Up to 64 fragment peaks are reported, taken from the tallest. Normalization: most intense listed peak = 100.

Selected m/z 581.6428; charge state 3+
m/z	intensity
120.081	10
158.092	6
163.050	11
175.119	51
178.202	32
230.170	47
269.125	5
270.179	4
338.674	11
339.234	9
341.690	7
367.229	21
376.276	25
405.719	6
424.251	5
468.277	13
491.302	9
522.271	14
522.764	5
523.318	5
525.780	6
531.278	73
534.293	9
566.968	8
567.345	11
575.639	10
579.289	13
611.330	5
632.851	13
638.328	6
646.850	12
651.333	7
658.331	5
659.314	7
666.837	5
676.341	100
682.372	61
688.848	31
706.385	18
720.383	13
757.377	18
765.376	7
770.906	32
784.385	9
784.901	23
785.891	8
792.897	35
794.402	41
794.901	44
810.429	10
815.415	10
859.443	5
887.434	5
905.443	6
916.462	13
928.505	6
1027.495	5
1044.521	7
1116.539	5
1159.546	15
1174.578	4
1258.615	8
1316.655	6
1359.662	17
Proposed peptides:
* [TMT6plex]-HTVDQTRPGAFER: near certain
Formula: C72[13C]4H120N23[15N]O23 | Calculated monoisotopic mass: 1741.9063 Da | Precursor error: +0.2 ppm | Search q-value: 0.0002 | Taxon: Mus musculus | Neutral mass: 1741.907 Da
Peak assignments:
120.081	10	imm(F)
158.092	6	y1-NH3
163.050	11	n/a
175.119	51	y1
178.202	32	n/a
230.170	47	cleaved tag
269.125	5	n/a
270.179	4	n/a
338.674	11	y6²⁺
339.234	9	a1
341.690	7	b4²⁺
367.229	21	b1
376.276	25	n/a
405.719	6	b5²⁺
424.251	5	n/a
468.277	13	b2
491.302	9	n/a
522.271	14	y4
522.764	5	y9-NH3²⁺
523.318	5	n/a
525.780	6	b7-NH3²⁺
531.278	73	y9²⁺
534.293	9	b7²⁺
566.968	8	n/a
567.345	11	b3
575.639	10	precursor-H2O³⁺
579.289	13	y5
611.330	5	b9²⁺
632.851	13	n/a
638.328	6	y11²⁺
646.850	12	b10²⁺
651.333	7	n/a
658.331	5	y6-H2O
659.314	7	y6-NH3
666.837	5	n/a
676.341	100	y6
682.372	61	b4
688.848	31	y12²⁺
706.385	18	n/a
720.383	13	b11²⁺
757.377	18	n/a
765.376	7	n/a
770.906	32	n/a
784.385	9	n/a
784.901	23	b12²⁺
785.891	8	n/a
792.897	35	n/a
794.402	41	n/a
794.901	44	n/a
810.429	10	b5
815.415	10	y7-NH3
859.443	5	n/a
887.434	5	n/a
905.443	6	n/a
916.462	13	y8-NH3
928.505	6	n/a
1027.495	5	n/a
1044.521	7	y9-NH3
1116.539	5	n/a
1159.546	15	y10-NH3
1174.578	4	n/a
1258.615	8	y11-NH3
1316.655	6	n/a
1359.662	17	y12-NH3

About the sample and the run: The analysed material came from Mus musculus. Cleavage enzyme: trypsin. Instrument: Orbitrap Fusion Lumos (fragmentation by HCD).